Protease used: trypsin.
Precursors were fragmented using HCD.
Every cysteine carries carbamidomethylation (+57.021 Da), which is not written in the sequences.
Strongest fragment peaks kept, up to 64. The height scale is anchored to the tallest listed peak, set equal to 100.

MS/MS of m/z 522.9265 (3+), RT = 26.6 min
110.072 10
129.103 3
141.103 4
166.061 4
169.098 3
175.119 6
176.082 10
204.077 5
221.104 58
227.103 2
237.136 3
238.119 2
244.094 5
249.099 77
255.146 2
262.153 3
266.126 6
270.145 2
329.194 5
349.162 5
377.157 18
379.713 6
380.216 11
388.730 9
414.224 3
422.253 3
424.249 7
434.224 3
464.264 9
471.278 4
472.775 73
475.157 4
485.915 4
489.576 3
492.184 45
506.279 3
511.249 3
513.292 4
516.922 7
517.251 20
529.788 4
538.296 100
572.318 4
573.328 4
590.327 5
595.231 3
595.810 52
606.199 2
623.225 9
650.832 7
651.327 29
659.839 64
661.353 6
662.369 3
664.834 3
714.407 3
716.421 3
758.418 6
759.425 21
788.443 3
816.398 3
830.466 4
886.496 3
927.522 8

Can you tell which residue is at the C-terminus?
Arginine, R.

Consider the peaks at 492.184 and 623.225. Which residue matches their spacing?
Difference 131.041, in line with methionine (M) (residue mass 131.040).

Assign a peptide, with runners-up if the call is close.
1) (pyro)-QHQDMPAPRPPGPR - 0.99

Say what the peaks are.
ion	m/z
y1+ +R	175.119
y3+ +GP	329.194
y5++ +PP	262.153
y7++ +PR	388.730
y8++ +A	424.249
y9++ +P	472.775
y10++ +M	538.296
y11++ +D	595.810
y12++ +Q	659.839
y13+++ +H	485.915
b2+ +(pyro)-QH	249.099
b3+ +Q	377.157
b4+ +D	492.184
b5+ +M	623.225
y2-NH3+	255.146
y6-NH3+	662.369
y7-NH3+	759.425
y7-NH3++	380.216
y8-NH3+	830.466
y9-NH3+	927.522
y9-NH3++	464.264
y10-NH3++	529.788
y12-H2O++	650.832
y12-NH3++	651.327
b4-NH3+	475.157
b5-NH3+	606.199
a2+	221.104
a3+	349.162
a5+	595.231
prec-H2O+++	516.922
prec-NH3+++	517.251
int(PA-CO)	141.103
int(PA)	169.098
int(QD)	244.094
int(HQ)	266.126
int(PAPR)	422.253
immonium H	110.072